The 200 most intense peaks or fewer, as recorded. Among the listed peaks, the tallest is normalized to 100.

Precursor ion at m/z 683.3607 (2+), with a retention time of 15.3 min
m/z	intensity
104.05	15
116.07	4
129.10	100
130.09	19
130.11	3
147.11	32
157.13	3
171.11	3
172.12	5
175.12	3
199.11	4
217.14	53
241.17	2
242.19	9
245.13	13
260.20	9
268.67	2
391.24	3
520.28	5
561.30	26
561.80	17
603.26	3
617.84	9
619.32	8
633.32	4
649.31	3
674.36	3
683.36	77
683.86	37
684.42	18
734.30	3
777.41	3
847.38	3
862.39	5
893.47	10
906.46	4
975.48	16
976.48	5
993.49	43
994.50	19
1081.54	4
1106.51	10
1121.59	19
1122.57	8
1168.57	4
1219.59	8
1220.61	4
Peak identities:
Imm-M: 104.05
y1-H2O+: 129.10
y1-NH3+: 130.09
y1-H2O+ M+1: 130.11
y1+: 147.11
a2+: 217.14
y2-H2O+: 242.19
b2+: 245.13
y2+: 260.20
y3+: 391.24
y4+: 520.28
y9++: 561.30
y9++ M+1: 561.80
y10++: 617.84
y5+: 649.31
precursor-H2O++: 674.36
precursor++: 683.36
precursor++ M+1: 683.86
y6+: 777.41
y7+: 906.46
b8+: 975.48
b8+ M+1: 976.48
y8+: 993.49
y8+ M+1: 994.50
b9+: 1106.51
y9+: 1121.59
b10+: 1219.59
Sequences that fit: {"MLKSEKEEMIK": "99%"}
Formula: C58H104N14O19S2; Bond coverage: 10 of 10; Protein match: Large ribosomal subunit protein uL10 (rplJ, Q1D7U5); Location: 1-11; Taxon: Myxococcus xanthus; Observed mass: 1364.707 Da

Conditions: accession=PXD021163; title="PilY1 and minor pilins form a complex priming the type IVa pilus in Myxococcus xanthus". The biological material was derived from Myxococcus xanthus DK 1622. Conditions of this sample: strain: DK1622 derivative. Proteins were proteolysed with trypsin. These spectra were measured on Q Exactive.